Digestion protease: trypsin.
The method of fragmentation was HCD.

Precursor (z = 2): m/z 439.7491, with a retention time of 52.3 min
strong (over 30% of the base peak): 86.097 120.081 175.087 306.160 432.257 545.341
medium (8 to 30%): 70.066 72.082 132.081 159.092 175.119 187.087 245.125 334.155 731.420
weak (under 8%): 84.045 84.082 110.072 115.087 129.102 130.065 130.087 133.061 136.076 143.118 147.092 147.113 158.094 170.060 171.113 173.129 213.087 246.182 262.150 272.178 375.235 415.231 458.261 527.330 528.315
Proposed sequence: FWIGLSR
Match probability: 0.99
Elemental formula: C43H63N11O9
Precursor mass error: +3.0 ppm
Matched intensity: 67%
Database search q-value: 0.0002
Order not shown by the fragments: none
Peak assignments:
- immonium L/I, 86.097
- immonium F, 120.081
- internal IG-CO, 143.118
- y1-NH3, 158.094
- immonium W, 159.092
- internal IG, 171.113
- y1, 175.119
- y2-NH3, 245.125
- y2, 262.150
- a2, 306.160
- b2, 334.155
- y3, 375.235
- y4-NH3, 415.231
- y4, 432.257
- y5-H2O, 527.330
- y5-NH3, 528.315
- y5, 545.341
- y6, 731.420